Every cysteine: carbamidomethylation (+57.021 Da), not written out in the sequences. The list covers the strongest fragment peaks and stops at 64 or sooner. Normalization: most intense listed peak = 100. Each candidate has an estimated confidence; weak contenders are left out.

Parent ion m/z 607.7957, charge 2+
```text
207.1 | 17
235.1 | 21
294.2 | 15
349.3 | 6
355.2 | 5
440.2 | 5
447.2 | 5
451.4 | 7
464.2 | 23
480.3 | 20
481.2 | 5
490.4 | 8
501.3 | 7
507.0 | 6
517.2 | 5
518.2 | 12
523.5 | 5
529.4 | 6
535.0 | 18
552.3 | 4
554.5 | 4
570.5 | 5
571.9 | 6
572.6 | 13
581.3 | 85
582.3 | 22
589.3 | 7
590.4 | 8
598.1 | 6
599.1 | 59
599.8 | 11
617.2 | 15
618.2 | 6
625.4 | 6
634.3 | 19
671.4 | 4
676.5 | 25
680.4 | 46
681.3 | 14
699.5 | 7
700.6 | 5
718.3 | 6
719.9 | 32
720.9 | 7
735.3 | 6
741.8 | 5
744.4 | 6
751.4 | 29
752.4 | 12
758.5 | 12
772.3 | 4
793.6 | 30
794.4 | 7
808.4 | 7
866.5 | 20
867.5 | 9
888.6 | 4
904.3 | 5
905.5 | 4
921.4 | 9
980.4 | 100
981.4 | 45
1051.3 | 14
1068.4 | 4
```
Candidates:
  YANDAVTWFK [secure]
Chemical formula: C58H79N13O16
Explained intensity: 68%
Neutral mass: 1213.577 Da
Marked peaks:
```text
207.1 | 17 [a2]
235.1 | 21 [b2]
294.2 | 15 [y2]
349.3 | 6 [?]
355.2 | 5 [?]
440.2 | 5 [?]
447.2 | 5 [b4-NH3]
451.4 | 7 [?]
464.2 | 23 [b4]
480.3 | 20 [y3]
481.2 | 5 [y3+i]
490.4 | 8 [?]
501.3 | 7 [?]
507.0 | 6 [?]
517.2 | 5 [b5-H2O]
518.2 | 12 [b5-NH3]
523.5 | 5 [?]
529.4 | 6 [?]
535.0 | 18 [?]
552.3 | 4 [?]
554.5 | 4 [?]
570.5 | 5 [?]
571.9 | 6 [?]
572.6 | 13 [?]
581.3 | 85 [y4]
582.3 | 22 [y4+i]
589.3 | 7 [?]
590.4 | 8 [?]
598.1 | 6 [?]
599.1 | 59 [parent-H2O(2+)]
599.8 | 11 [parent-NH3(2+)]
617.2 | 15 [b6-NH3]
618.2 | 6 [b6-NH3+i]
625.4 | 6 [?]
634.3 | 19 [b6]
671.4 | 4 [?]
676.5 | 25 [?]
680.4 | 46 [y5]
681.3 | 14 [y5+i]
699.5 | 7 [?]
700.6 | 5 [?]
718.3 | 6 [b7-NH3]
719.9 | 32 [?]
720.9 | 7 [?]
735.3 | 6 [b7]
741.8 | 5 [?]
744.4 | 6 [?]
751.4 | 29 [y6]
752.4 | 12 [y6+i]
758.5 | 12 [?]
772.3 | 4 [?]
793.6 | 30 [?]
794.4 | 7 [?]
808.4 | 7 [?]
866.5 | 20 [y7]
867.5 | 9 [y7+i]
888.6 | 4 [?]
904.3 | 5 [b8-NH3]
905.5 | 4 [?]
921.4 | 9 [b8]
980.4 | 100 [y8]
981.4 | 45 [y8+i]
1051.3 | 14 [?]
1068.4 | 4 [b9]
```

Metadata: The analysed material came from Magallana gigas. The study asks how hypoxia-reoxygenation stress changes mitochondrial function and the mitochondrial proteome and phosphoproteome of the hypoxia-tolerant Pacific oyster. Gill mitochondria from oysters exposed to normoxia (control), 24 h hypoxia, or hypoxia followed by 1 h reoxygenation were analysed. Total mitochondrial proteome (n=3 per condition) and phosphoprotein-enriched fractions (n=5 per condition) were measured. Proteolysis was carried out with trypsin. Fragmented by CID. Fragments were measured at unit resolution, so match them within 0.5 m/z.